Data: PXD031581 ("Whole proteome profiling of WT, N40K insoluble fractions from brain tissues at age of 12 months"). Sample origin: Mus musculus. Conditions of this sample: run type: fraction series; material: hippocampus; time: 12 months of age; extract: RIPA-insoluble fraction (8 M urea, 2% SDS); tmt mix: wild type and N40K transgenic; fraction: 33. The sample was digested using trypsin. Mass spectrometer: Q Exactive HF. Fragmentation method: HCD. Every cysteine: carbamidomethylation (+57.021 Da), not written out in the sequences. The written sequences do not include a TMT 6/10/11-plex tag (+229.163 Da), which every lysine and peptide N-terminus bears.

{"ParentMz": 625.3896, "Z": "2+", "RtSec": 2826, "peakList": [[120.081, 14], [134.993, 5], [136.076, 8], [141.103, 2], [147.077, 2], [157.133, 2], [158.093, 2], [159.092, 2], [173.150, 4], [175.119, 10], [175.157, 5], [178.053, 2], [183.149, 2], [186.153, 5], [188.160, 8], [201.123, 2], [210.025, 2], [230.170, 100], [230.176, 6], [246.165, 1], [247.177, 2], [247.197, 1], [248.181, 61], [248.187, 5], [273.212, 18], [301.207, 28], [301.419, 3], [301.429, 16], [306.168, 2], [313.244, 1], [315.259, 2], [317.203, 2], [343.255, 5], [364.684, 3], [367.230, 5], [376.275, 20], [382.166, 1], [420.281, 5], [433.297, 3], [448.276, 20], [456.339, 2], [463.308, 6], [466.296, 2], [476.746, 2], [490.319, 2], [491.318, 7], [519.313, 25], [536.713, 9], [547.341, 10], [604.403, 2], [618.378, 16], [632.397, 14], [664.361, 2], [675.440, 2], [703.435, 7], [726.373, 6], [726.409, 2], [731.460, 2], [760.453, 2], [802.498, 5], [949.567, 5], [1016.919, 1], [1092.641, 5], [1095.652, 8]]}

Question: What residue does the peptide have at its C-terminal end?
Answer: Lysine (K)

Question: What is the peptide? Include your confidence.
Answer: AFALAGNK
Match confidence: 0.99

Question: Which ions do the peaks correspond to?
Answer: 230.17 = whole tag | 301.21 = b1 | 519.31 = b3 | 376.28 = y1 | 448.28 = b2 | 273.21 = a1 | 618.38 = y4 | 120.08 = immonium F | 632.40 = b4 | 547.34 = y3 | 703.44 = b5 | 491.32 = a3 | 420.28 = a2 | 949.57 = y7 | 802.50 = y6 | 731.46 = y5 | 604.40 = a4 | 490.32 = y2 | 760.45 = b6 | 675.44 = a5

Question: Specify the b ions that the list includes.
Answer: b1, b2, b3, b4, b5 and b6.

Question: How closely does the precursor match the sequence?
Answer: Referenced to the computed m/z of 625.3871, the error is +4.0 ppm.